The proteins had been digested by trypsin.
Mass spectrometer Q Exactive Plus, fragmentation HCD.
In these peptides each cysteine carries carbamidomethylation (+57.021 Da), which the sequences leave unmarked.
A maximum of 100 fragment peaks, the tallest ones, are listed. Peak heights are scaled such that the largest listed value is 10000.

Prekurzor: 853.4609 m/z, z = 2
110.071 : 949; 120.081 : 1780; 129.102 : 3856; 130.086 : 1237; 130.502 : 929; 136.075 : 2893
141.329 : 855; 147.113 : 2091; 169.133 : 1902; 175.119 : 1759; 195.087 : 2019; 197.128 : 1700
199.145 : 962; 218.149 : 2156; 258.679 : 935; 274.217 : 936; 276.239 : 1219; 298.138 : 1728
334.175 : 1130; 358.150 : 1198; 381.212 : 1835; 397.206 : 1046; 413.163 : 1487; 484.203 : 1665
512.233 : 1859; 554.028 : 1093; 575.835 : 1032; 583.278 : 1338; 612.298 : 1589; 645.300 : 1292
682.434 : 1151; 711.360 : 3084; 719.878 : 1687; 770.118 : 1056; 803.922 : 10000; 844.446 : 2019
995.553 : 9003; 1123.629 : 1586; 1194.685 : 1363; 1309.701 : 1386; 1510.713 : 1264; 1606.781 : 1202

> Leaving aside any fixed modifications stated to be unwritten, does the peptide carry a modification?
Modifications to report: none.

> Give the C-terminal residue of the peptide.
Lysine (K).

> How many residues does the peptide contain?
15 residues.

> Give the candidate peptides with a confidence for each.
VPAEDAKPLYLQYAK, near certain, 99%

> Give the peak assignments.
129.102 y1-H2O+
130.086 y1-NH3+
136.075 imm. Y
147.113 y1+
169.133 a2+
197.128 b2+
218.149 y2+
298.138 internal PAE
381.212 y3+
397.206 b4+
413.163 internal PAED
484.203 internal PAEDA
512.233 b5+
612.298 internal PAEDAK
711.360 b7+
719.878 y12++
803.922 y14++
844.446 prec-H2O++
995.553 y8+
1194.685 y10+
1309.701 y11+